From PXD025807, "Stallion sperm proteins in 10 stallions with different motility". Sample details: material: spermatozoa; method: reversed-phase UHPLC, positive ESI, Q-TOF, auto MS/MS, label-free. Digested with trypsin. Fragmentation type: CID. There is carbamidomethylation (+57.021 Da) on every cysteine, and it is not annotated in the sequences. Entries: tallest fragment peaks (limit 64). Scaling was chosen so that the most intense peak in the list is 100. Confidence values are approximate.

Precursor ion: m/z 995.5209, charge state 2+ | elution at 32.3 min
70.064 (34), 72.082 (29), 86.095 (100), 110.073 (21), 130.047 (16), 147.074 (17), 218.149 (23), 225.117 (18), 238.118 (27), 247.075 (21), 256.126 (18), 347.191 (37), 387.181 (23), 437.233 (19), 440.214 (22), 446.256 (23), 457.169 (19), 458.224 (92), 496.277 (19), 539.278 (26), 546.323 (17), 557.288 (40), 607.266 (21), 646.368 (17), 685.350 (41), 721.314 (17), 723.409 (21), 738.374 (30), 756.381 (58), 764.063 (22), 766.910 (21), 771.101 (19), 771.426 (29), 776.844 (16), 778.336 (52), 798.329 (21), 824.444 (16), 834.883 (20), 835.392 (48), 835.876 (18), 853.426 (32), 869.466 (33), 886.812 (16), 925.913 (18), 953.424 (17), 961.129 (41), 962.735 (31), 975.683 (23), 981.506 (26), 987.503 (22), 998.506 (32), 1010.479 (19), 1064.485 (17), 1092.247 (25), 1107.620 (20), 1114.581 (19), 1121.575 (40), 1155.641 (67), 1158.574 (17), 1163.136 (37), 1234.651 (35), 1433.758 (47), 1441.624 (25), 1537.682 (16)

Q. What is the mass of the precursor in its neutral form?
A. Neutral mass = 2 × (m/z − 1.00728) = 1989.027 Da.

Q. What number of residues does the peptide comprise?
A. It has 19 residues.

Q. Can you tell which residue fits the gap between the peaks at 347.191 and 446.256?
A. A residue mass of 99.068, that of valine (V), matches the observed gap of 99.065.

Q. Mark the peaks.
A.
ion	m/z
y_2	218.149
y_3	347.191
y_4	446.256
y_6	646.368
y_10	1121.575
y_11	1234.651
y_13	1433.758
y_14^2	766.910
b_4	387.181
b_5	458.224
b_6	557.288
b_7	685.350
b_8	756.381
b_9	869.466
b_10	998.506
b_5-H2O	440.214
b_6-H2O	539.278
b_8-H2O	738.374
imm V	72.082
imm L/I	86.095

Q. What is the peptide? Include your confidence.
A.
1) SGELAVQALEQFATVVEAK, probability 99%

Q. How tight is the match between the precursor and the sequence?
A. Computed m/z 995.5282, giving -7.3 ppm error.

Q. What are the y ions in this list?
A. y2, y3, y4, y6, y10, y11, y13 and y14.